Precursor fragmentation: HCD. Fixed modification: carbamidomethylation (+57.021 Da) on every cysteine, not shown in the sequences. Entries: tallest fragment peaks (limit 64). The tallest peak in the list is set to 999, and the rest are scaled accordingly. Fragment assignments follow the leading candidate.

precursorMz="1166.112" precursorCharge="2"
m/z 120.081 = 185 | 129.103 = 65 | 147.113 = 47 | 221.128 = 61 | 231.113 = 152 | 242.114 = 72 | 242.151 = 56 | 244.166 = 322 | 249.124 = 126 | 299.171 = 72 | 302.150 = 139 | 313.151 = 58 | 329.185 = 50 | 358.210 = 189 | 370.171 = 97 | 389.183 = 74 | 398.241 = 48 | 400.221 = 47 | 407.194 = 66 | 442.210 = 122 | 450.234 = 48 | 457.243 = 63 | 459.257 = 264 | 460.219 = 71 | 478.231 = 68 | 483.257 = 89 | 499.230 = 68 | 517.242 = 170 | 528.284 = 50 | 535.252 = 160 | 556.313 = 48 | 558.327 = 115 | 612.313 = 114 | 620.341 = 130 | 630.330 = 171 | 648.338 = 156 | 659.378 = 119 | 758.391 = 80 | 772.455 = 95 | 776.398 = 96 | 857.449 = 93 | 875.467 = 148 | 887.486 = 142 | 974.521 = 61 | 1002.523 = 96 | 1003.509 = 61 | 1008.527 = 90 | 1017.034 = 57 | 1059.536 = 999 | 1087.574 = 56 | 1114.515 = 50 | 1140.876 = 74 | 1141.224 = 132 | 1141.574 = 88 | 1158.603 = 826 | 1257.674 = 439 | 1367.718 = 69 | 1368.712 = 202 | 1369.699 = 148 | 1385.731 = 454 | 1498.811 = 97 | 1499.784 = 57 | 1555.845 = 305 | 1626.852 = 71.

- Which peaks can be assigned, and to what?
  y1 +K (147.11), y2 +P (244.17), y3 +N (358.21), y4 +T (459.26), y5 +V (558.33), y6 +T (659.38), y7 +L (772.46), y8 +D (887.49), y9 +D (1002.52), y10 +G (1059.54), y11 +V (1158.60), y12 +V (1257.67), y13 +Q (1385.73), y14 +I (1498.81), y15 +G (1555.85), y17++ +SA (857.45), y20++ +FTA (1017.03), b2 +[+42.0106]-QK (299.17), b7 (776.40), y1-H2O (129.10), y11-NH3 (1141.57), y12-H2O++ (620.34), y13-H2O (1367.72), y13-NH3 (1368.71), y20-NH3++ (1008.53), b7-H2O (758.39), FT-CO internal (221.13), FT-H2O internal (231.11), IQ internal (242.15), FT internal (249.12), TNP internal (313.15), SAGI internal (329.19), GIQV internal (398.24), FTAS internal (407.19), F immonium (120.08)

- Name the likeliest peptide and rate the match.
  {"[+42.0106]-QKFTASAGIQVVGDDLTVTNPK": "good"}

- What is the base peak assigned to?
  Peak m/z 1059.536 -> y10: the last 10 residues (GDDLTVTNPK), charge 1+.

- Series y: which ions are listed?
  y1, y2, y3, y4, y5, y6, y7, y8, y9, y10, y11, y12, y13, y14, y15, y17 and y20.

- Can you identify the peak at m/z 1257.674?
  The peak at m/z 1257.674 is the ion y12, which here means the last 12 residues (VVGDDLTVTNPK), charge 1+.

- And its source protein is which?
  Alpha-enolase (ENO1, P06733), residues 305 to 326.